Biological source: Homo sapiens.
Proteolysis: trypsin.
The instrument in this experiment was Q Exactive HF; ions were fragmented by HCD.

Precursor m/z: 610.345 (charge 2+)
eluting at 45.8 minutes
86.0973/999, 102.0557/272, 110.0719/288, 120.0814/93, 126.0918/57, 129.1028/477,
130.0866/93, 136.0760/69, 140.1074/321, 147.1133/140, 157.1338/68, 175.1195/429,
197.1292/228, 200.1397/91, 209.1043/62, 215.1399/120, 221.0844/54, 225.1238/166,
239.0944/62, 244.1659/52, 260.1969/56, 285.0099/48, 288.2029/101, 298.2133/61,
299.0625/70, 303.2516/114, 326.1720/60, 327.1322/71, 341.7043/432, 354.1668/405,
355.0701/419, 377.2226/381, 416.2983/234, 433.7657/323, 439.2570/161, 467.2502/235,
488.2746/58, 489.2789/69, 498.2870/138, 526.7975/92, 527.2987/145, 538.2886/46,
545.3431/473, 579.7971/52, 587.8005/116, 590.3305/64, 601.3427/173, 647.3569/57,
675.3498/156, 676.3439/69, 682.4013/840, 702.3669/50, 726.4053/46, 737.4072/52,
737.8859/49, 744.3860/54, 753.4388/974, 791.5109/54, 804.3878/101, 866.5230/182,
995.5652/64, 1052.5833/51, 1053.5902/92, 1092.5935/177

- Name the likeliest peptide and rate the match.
  1. (pyro)-QLEIAHEKLR [near certain]

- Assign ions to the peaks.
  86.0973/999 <imm. L/I>, 102.0557/272 <imm. E>, 110.0719/288 <imm. H>, 120.0814/93 <none>, 126.0918/57 <none>, 129.1028/477 <none>,
130.0866/93 <none>, 136.0760/69 <none>, 140.1074/321 <none>, 147.1133/140 <none>, 157.1338/68 <none>, 175.1195/429 <y1>,
197.1292/228 <a2>, 200.1397/91 <none>, 209.1043/62 <AH internal>, 215.1399/120 <none>, 221.0844/54 <none>, 225.1238/166 <b2>,
239.0944/62 <none>, 244.1659/52 <none>, 260.1969/56 <none>, 285.0099/48 <none>, 288.2029/101 <y2>, 298.2133/61 <none>,
299.0625/70 <none>, 303.2516/114 <none>, 326.1720/60 <a3>, 327.1322/71 <none>, 341.7043/432 <y5^2>, 354.1668/405 <b3>,
355.0701/419 <none>, 377.2226/381 <y6^2>, 416.2983/234 <y3>, 433.7657/323 <y7^2>, 439.2570/161 <a4>, 467.2502/235 <b4>,
488.2746/58 <none>, 489.2789/69 <y8-18^2>, 498.2870/138 <y8^2>, 526.7975/92 <none>, 527.2987/145 <none>, 538.2886/46 <b5>,
545.3431/473 <y4>, 579.7971/52 <none>, 587.8005/116 <none>, 590.3305/64 <none>, 601.3427/173 <precursor-18^2>, 647.3569/57 <a6>,
675.3498/156 <b6>, 676.3439/69 <none>, 682.4013/840 <y5>, 702.3669/50 <none>, 726.4053/46 <none>, 737.4072/52 <none>,
737.8859/49 <none>, 744.3860/54 <none>, 753.4388/974 <y6>, 791.5109/54 <none>, 804.3878/101 <b7>, 866.5230/182 <y7>,
995.5652/64 <y8>, 1052.5833/51 <none>, 1053.5902/92 <none>, 1092.5935/177 <none>

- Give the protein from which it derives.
  Alpha-2-macroglobulin receptor-associated protein (LRPAP1, P30533), residues 297 to 306.

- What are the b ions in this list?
  b2, b3, b4, b5, b6 and b7.

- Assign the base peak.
  Peak at m/z 86.0973, assigned imm. L/I: the immonium ion of leucine or isoleucine.